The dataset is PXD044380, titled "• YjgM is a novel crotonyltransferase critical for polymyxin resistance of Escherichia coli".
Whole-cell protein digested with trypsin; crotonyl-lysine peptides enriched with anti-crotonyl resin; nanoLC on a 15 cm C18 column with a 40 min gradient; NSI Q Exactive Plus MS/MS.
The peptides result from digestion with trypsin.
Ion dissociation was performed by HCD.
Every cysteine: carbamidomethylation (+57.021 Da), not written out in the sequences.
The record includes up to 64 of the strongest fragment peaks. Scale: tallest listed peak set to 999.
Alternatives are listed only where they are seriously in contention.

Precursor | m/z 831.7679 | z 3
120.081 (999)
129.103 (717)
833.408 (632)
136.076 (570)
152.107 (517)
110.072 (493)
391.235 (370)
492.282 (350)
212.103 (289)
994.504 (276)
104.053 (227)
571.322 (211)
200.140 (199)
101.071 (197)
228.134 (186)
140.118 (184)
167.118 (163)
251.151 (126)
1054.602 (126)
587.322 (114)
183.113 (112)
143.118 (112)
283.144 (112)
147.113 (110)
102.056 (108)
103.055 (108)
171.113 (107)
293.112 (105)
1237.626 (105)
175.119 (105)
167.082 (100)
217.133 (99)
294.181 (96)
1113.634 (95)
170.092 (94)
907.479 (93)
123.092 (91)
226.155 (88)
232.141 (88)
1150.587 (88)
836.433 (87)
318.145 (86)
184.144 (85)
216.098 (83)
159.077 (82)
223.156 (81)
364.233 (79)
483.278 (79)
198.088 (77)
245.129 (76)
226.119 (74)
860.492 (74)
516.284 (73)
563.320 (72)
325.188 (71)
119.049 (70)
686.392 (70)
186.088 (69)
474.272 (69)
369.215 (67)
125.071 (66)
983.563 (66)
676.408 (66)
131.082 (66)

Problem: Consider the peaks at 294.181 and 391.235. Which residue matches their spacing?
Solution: Spacing 97.054 -> proline (P), residue mass 97.053.

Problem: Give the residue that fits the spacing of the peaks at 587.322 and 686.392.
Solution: Gap of 99.070 observed, consistent with residue mass 99.068 for valine (V).

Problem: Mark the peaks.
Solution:
- y1, 147.11
- y2, 294.18
- y3, 391.24
- y4, 492.28
- y5, 563.32
- y6, 676.41
- y7, 836.43
- y8, 907.48
- y9, 994.50
- y11, 1150.59
- y12, 1237.63
- b2, 171.11
- b3, 228.13
- b4, 325.19
- b6, 587.32
- b7, 686.39
- b9, 983.56
- b10, 1054.60
- y1-H2O, 129.10
- y4-H2O, 474.27
- b9-H2O++, 483.28
- a2, 143.12
- a3, 200.14
- int(AS-CO), 131.08
- int(AS), 159.08
- int(ASG-H2O), 198.09
- int(ASG), 216.10
- int(PF-CO), 217.13
- int(PF), 245.13
- int(GPY), 318.15
- int(TK(cr)A), 369.22
- immonium M, 104.05
- immonium F, 120.08
- immonium Y, 136.08

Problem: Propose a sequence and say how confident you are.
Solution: AVGPYVVTK(cr)AMASGVSACLATPFK, 0.99